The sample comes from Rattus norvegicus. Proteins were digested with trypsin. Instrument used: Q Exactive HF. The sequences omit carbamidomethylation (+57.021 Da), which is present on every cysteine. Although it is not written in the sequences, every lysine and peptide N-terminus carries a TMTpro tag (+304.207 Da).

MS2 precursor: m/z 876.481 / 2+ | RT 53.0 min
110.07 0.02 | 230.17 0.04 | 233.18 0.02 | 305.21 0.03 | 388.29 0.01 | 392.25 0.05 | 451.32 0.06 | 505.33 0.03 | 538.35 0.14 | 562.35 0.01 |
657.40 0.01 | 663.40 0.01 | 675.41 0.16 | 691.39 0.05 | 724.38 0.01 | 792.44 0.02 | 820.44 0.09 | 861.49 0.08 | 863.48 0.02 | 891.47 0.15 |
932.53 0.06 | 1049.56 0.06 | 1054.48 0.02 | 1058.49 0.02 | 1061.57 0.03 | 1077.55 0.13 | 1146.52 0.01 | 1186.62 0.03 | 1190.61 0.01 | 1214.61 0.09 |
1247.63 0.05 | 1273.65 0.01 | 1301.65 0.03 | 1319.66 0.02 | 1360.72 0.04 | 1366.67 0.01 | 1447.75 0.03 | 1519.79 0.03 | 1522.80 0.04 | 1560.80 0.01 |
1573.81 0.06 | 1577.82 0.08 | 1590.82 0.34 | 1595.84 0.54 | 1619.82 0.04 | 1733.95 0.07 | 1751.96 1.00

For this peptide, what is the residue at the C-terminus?
K = lysine.

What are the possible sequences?
- SLGEEAWHSK, probability 0.99

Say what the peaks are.
110.07,immonium H
305.21,tag ion
392.25,b1
451.32,y1
505.33,b2
538.35,y2
562.35,b3
657.40,y3-18
663.40,a4
675.41,y3
691.39,b4
792.44,a5
820.44,b5
861.49,y4
863.48,a6
891.47,b6
932.53,y5
1049.56,a7
1061.57,y6
1077.55,b7
1186.62,a8
1190.61,y7
1214.61,b8
1247.63,y8
1273.65,a9
1301.65,b9
1360.72,y9
1751.96,p

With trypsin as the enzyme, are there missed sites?
No missed sites.

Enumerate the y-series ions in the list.
y1, y2, y3, y4, y5, y6, y7, y8 and y9.